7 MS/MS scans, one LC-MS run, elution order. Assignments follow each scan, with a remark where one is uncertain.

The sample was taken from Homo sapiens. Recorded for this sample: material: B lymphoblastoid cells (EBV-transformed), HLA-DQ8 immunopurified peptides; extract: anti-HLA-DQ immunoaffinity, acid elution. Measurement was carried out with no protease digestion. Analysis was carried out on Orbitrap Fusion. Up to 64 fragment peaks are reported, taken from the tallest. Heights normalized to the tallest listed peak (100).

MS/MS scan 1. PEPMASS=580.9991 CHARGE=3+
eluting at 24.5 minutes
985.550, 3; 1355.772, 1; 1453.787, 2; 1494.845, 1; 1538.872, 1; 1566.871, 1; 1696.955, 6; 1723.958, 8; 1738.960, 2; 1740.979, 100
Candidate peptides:
#1 TQRKLEAARAAEQLR (confidence 0.90)
Theoretical neutral mass: 1739.9755 Da; Species: Homo sapiens
Ion assignments:
985.550	y9
1355.772	y12
1453.787	b13
1494.845	y13-NH3
1538.872	a14
1566.871	b14
1740.979	precursor

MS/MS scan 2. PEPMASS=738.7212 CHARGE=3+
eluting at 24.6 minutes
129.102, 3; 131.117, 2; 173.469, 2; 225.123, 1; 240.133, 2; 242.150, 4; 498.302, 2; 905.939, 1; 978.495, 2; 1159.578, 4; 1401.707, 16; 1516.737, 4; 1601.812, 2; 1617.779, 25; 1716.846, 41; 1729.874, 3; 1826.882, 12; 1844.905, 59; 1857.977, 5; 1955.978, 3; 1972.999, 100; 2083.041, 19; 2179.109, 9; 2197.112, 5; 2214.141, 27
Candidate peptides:
#1 LQKQVTDLEAEREQKQRD (confidence 0.90)
Theoretical neutral mass: 2213.1400 Da; Species: Homo sapiens
Ion assignments:
225.123	b2-NH3
242.150	b2
498.302	b4
978.495	y16-NH3(2+)
1159.578	y9
1401.707	y11
1516.737	y12
1617.779	y13
1716.846	y14
1826.882	y15-H2O
1844.905	y15
1955.978	y16-NH3
1972.999	y16
2083.041	y17-H2O
2214.141	precursor

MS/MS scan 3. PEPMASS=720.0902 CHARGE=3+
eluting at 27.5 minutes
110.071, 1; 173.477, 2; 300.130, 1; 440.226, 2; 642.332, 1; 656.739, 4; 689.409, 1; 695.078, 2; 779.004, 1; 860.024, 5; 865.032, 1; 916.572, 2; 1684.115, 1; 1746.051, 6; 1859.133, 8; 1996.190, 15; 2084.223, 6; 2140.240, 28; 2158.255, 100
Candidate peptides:
#1 APRDVRVRKIKPLSEIHSG (confidence 0.60)
Ion assignments:
110.071	immonium H
300.130	y3
440.226	b4
860.024	y15(2+)
1746.051	b15
1859.133	b16
1996.190	b17
2158.255	precursor

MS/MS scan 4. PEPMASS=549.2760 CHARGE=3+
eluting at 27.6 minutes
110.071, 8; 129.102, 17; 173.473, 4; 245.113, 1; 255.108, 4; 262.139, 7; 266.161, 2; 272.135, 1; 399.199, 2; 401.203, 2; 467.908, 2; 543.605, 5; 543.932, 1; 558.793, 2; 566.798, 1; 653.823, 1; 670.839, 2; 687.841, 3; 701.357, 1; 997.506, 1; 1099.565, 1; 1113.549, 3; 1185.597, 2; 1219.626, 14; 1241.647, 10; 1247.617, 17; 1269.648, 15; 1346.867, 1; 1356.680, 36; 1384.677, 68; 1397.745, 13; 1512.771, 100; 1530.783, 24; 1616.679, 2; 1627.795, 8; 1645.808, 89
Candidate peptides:
#1 DRPFERTITMHKD (confidence 0.99)
Theoretical neutral mass: 1644.8042 Da; Species: Homo sapiens
Ion assignments:
110.071	immonium H
245.113	y2-NH3
255.108	b2-NH3
262.139	y2
266.161	int. HK
272.135	b2
399.199	y3
401.203	b6(2+)
543.605	precursor-NH3(3+)
558.793	b9(2+)
687.841	y11(2+)
1219.626	a10
1247.617	b10
1356.680	y11-H2O
1384.677	b11
1512.771	b12
1530.783	y12
1645.808	precursor

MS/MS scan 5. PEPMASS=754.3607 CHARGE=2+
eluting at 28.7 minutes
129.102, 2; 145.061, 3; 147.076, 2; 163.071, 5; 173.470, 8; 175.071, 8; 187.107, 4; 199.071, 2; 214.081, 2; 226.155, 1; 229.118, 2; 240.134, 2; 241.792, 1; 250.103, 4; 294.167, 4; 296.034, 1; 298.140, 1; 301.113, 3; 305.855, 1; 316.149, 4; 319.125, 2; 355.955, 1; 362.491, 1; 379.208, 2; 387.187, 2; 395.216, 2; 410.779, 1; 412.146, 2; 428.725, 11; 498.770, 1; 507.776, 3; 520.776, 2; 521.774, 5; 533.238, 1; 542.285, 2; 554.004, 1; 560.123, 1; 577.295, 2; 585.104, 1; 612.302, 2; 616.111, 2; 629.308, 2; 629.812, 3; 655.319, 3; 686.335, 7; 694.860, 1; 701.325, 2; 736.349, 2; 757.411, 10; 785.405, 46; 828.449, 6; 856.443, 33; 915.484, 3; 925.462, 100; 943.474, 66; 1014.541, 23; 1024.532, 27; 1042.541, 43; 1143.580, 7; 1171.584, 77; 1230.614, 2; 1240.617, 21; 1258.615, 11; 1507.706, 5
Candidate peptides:
#1 RHTFSGVASVESSSG (confidence 0.99)
Theoretical neutral mass: 1506.7063 Da; Species: Bos taurus
Ion assignments:
145.061	y2-H2O
147.076	int. SS-CO
163.071	y2
175.071	int. SS
187.107	int. SV
229.118	int. VE
250.103	y3
294.167	b2
298.140	int. SVE-H2O
316.149	int. SVE
319.125	y4-H2O
387.187	int. ASVE
395.216	b3
428.725	b8(2+)
521.774	b10(2+)
542.285	b4
577.295	b11-H2O(2+)
629.812	b12(2+)
686.335	b6
757.411	a7
785.405	b7
828.449	a8
856.443	b8
915.484	a9
925.462	b9-H2O
943.474	b9
1014.541	a10
1024.532	b10-H2O
1042.541	b10
1171.584	b11
1230.614	a12
1240.617	b12-H2O
1258.615	b12
1507.706	precursor

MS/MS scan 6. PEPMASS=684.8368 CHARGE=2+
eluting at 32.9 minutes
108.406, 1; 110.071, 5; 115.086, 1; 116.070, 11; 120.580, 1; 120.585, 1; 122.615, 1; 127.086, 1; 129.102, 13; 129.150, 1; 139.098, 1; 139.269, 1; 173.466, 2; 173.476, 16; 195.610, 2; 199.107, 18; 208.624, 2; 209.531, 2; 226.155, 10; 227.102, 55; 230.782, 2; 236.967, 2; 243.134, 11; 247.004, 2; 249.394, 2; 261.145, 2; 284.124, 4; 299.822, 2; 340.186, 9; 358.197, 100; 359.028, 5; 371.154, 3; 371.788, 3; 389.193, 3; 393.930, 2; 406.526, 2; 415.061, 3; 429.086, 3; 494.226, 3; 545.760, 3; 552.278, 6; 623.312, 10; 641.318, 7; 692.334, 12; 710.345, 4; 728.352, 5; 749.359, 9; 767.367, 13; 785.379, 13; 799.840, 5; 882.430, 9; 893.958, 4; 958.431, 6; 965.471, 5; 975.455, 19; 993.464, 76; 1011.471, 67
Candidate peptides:
#1 EPKSQASGPEPEL (confidence 0.99)
Theoretical neutral mass: 1367.6569 Da; Species: Homo sapiens
Ion assignments:
199.107	a2
226.155	int. PK
227.102	b2
243.134	y2-H2O
261.145	y2
284.124	int. GPE
340.186	y3-H2O
358.197	y3
371.154	int. SGPE
545.760	b11-H2O(2+)
552.278	b5-H2O
623.312	b6-H2O
641.318	b6
710.345	b7-H2O
728.352	b7
767.367	b8-H2O
785.379	b8
882.430	b9
993.464	b10-H2O
1011.471	b10

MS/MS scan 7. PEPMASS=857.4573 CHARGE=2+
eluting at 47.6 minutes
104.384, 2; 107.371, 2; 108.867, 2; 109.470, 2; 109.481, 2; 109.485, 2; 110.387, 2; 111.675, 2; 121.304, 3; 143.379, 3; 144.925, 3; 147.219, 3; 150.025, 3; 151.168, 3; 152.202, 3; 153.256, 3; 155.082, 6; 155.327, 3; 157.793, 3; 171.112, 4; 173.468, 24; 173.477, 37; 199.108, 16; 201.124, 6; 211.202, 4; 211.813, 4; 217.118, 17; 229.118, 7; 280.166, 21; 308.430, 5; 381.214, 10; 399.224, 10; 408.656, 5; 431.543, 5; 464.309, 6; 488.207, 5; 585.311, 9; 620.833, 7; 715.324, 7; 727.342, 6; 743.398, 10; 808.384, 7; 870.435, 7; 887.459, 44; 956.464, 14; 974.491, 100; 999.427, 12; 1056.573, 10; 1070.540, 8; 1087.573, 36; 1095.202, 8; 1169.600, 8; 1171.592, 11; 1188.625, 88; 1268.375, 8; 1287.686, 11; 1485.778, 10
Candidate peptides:
#1 VEPTVTISPSRTEALN (confidence 0.90)
Theoretical neutral mass: 1712.8945 Da
Ion assignments:
171.112	int. PT-CO
199.108	int. PT
201.124	a2
229.118	b2
399.224	int. PTVT
743.398	y14(2+)
870.435	y8-NH3
887.459	y8
974.491	y9
1070.540	y10-NH3
1087.573	y10
1171.592	y11-NH3
1188.625	y11
1287.686	y12
1485.778	y14